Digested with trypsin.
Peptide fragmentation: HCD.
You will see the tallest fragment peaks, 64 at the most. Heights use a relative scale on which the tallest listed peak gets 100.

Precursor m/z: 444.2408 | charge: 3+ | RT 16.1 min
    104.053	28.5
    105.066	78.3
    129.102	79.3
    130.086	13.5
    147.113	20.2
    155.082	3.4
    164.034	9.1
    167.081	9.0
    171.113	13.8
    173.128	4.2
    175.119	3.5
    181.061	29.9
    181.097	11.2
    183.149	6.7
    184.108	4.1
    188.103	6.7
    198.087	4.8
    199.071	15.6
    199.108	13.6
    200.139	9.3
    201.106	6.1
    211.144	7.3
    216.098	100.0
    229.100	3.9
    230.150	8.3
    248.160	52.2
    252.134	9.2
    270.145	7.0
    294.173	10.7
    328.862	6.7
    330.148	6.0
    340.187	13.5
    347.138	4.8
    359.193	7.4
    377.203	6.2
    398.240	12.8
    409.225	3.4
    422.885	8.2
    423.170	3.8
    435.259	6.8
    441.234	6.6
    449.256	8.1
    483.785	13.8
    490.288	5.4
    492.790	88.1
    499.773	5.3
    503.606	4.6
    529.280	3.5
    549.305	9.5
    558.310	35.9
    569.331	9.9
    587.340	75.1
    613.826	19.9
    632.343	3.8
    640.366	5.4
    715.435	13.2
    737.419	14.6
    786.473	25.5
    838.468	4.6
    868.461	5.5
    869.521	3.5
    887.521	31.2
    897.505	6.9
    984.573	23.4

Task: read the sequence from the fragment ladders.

The 3+ precursor ion, m/z 444.2408, has neutral mass 1329.701 Da.

y series | from C-terminus | start H2O + H+ (19.018):
y1 147.113: +128.095 = K
y2 248.160: +101.047 = T
y3 377.203: +129.043 = E
y4 490.288: +113.085 = L/I
y5 587.340: +97.052 = P
y6 715.435: +128.095 = K
y7 786.473: +71.038 = A
y8 887.521: +101.048 = T
y9 984.573: +97.052 = P
From the final y ion to the whole peptide (MH+): 346.13 = a gap (residues unknown)

b ladder as read from the N-terminus, with a proton (1.007) as the base:
b2 216.098: +215.091 = possibly N + T, or Q + S (order not shown)
b3 347.138: +131.040 = M

The steps fix [215.091 Da]MPTAKPLETK, where a mass stands for residues that they leave open. Mass does not tell L from I, so L stands for either.

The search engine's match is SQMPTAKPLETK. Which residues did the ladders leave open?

SQ accounts for the 215.091 gap (calc. 215.091).
The peptide's calculated mass is 1329.696 Da.

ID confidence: 99%
Assigned peaks: 104.053 = imm. M, 129.102 = y1-H2O, 130.086 = y1-NH3, 147.113 = y1, 171.113 = internal PT-CO, 181.097 = internal PT-H2O, 183.149 = internal PL-CO, 188.103 = a2, 198.087 = b2-H2O, 199.071 = b2-NH3, 199.108 = internal PT, 200.139 = internal AK, 201.106 = internal MP-CO, 211.144 = internal PL, 216.098 = b2, 229.100 = internal MP, 230.150 = y2-H2O, 248.160 = y2, 252.134 = internal PTA-H2O, 270.145 = internal PTA, 294.173 = y5^2, 328.862 = y9^3, 330.148 = internal MPT, 340.187 = internal PLE, 347.138 = b3, 359.193 = y3-H2O, 377.203 = y3, 398.240 = internal PTAK, 435.259 = y8-H2O^2, 441.234 = internal PLET, 483.785 = y9-H2O^2, 490.288 = y4, 492.790 = y9^2, 549.305 = y10-H2O^2, 558.310 = y10^2, 569.331 = y5-H2O, 587.340 = y5, 613.826 = y11-NH3^2, 715.435 = y6, 786.473 = y7, 887.521 = y8, 984.573 = y9